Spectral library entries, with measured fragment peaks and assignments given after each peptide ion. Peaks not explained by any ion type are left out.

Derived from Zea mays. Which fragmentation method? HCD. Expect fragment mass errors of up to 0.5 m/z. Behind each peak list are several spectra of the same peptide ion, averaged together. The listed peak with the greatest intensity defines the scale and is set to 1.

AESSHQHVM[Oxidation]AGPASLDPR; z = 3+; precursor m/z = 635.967
175.12 | 0.15 (y1+); 201.13 | 0.06 (b2+)
272.21 | 1.00 (y2+); 375.34 | 0.04 (b4+)
484.34 | 0.09 (a5+); 512.36 | 0.11 (b5+ or b9++)
548.03 | 0.04 (b10++); 576.51 | 0.13 (b11++)
640.30 | 0.06 (b6+); 658.42 | 0.03 (y6+)
660.42 | 0.12 (b13++); 755.53 | 0.05 (y7+)
759.50 | 0.03 (b7-H2O+); 777.47 | 0.09 (b7+)
812.54 | 0.04 (y8+); 813.59 | 0.02 (y8+ M+1)
818.08 | 0.07 (b16++); 853.74 | 0.03 (y16++)
876.57 | 0.07 (b8+); 883.59 | 0.05 (y9+)
1023.57 | 0.04 (b9+); 1030.57 | 0.03 (y10+)
1094.62 | 0.03 (b10+); 1151.59 | 0.05 (b11+)
Posterior probability: 0.99